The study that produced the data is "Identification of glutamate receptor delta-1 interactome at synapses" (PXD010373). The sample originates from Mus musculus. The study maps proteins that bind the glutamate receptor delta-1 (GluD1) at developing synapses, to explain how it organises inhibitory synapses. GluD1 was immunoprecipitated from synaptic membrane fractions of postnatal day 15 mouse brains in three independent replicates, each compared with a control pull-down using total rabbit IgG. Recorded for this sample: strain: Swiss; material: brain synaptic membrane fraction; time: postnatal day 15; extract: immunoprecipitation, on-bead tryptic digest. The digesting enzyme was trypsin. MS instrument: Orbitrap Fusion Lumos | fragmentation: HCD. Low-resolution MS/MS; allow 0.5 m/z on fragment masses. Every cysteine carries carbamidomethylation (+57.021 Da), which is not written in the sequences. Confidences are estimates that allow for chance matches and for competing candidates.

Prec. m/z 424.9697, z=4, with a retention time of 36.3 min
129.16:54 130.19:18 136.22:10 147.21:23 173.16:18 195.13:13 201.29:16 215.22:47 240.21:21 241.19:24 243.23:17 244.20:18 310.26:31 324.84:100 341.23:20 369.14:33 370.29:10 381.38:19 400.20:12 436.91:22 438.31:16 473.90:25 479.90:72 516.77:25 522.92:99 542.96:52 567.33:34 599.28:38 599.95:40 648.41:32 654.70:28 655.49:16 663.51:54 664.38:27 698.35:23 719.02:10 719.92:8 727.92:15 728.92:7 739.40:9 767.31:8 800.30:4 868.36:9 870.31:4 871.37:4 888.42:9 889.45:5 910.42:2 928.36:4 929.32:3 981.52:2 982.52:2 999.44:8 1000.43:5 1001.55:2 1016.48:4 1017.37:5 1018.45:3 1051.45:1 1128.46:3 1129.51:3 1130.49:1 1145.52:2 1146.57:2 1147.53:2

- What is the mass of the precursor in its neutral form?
  From (m/z − 1.00728) × 4 we get 1695.850 Da.

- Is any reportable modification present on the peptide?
  No.

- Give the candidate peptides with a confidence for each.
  {"LEEQLRETMEKYK": "99%"}

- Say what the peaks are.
  y1-18 129.16
immonium Y 136.22
y1 147.21
a2 215.22
b2 243.23
y2 310.26
y6^2+ or y9^3+ 400.20
y3 438.31
y8^2+ 542.96
y4 567.33
y9^2+ 599.28
y10^2+ 663.51
y5 698.35
y11-18^2+ 719.02
y11^2+ 727.92
y7 928.36
y7 isotope 929.32
b8-18 981.52
b8-17 982.52
b8 999.44
b8 isotope 1000.43

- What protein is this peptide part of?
  GrpE protein homolog 1, mitochondrial (Grpel1, Q99LP6), residues 67 to 79.

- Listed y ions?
  y1, y2, y3, y4, y5, y7, y8, y9, y10 and y11.

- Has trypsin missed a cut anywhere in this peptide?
  Yes: after R6 and K11 (2 in all).

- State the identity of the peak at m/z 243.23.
  That's b2 at m/z 243.23, in other words the first 2 residues (LE), charge 1+.